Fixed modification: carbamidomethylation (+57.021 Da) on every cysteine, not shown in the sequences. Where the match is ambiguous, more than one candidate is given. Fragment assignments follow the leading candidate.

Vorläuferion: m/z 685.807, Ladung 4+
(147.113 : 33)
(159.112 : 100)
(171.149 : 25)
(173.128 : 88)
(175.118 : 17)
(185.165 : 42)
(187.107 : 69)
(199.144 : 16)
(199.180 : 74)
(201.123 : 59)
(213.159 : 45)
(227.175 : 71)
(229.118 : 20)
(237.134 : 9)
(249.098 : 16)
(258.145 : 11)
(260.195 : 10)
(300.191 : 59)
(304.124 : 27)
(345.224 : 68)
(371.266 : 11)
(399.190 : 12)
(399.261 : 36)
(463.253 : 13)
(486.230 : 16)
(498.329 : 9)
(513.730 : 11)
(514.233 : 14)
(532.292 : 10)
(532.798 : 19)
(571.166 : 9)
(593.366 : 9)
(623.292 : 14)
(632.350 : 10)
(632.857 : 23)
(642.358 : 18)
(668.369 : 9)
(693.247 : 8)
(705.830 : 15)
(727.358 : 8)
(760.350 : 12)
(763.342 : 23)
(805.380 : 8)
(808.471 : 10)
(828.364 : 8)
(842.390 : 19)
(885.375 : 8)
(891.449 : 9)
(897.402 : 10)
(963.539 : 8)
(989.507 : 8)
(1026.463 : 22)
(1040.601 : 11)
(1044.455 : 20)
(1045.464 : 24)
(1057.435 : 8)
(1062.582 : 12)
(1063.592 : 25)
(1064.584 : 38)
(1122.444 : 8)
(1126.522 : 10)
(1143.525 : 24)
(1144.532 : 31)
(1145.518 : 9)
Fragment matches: 159.112 -> a_2, 187.107 -> b_2, 300.191 -> b_3, 371.266 -> a_4, 399.261 -> b_4, 486.230 -> y_5, 498.329 -> b_5, 623.292 -> y_6, 705.830 -> y_13(2+), 760.350 -> y_7, 763.342 -> y_14(2+), 885.375 -> y_16(2+), 897.402 -> y_8, 1057.435 -> y_19(2+)
First choice: SVIVVEDDNDEDGDDLLHHHHVSGS
Estimated confidence: confident
Alternatives: none close
Modified residues: none | Formula: C113H170N34O46 | Share of listed intensity explained: 26% | Bond coverage: 12 of 24 | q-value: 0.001 | Protein: Prelamin-A/C (LMNA, Q3SZI2) | Protein's organism: Bos taurus | Precursor neutral mass: 2739.199 Da | Specificity: one end was not made by the enzyme | Order taken from the database: S1-V2, D7-N9, D10-E11, G13-L17, H21-S25

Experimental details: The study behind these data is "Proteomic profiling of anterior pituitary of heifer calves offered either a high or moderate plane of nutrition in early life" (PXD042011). The material is from Bos taurus. Experimental condition: material: anterior pituitary; time: 21 weeks of age. Enzyme: trypsin. Instrument: Q Exactive HF; fragmentation: HCD.